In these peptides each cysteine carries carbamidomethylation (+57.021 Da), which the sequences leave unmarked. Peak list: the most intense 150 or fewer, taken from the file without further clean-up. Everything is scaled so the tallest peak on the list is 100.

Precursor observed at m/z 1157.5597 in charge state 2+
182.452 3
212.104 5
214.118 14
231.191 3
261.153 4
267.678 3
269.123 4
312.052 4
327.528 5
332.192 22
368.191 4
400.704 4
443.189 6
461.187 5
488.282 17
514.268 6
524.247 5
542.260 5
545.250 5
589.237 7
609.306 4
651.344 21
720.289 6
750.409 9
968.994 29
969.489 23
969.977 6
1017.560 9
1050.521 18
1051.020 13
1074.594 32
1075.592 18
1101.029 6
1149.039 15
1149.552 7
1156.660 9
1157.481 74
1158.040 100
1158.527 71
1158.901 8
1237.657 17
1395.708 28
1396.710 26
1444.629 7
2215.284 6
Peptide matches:
  VNYPNSGSVSAYGPGLVYGVANK isolated at M+1: likely
  VN[+0.9840]YPNSGSVSAYGPGLVYGVANK: unlikely
Protein: Filamin-B (FLNB, O75369); Neutral mass: 2313.105 Da (M+1 peak)
Ion assignments, taking the likeliest candidate:
PN internal: 212.10
b2: 214.12
y2: 261.15
y3: 332.19
PNSGS internal: 443.19
y5: 488.28
PNSGSV internal: 542.26
y6: 651.34
y7: 750.41
y20^2: 968.99
y20^2+i: 969.49
y21^2: 1050.52
y21^2+i: 1051.02
y11: 1074.59
y11+i: 1075.59
y12: 1237.66

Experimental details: Source species: Homo sapiens. Sample conditions: material: cell lysate tryptic digest; method: 1D RP UHPLC-MS/MS, 600 min gradient. Precursor fragmentation: HCD.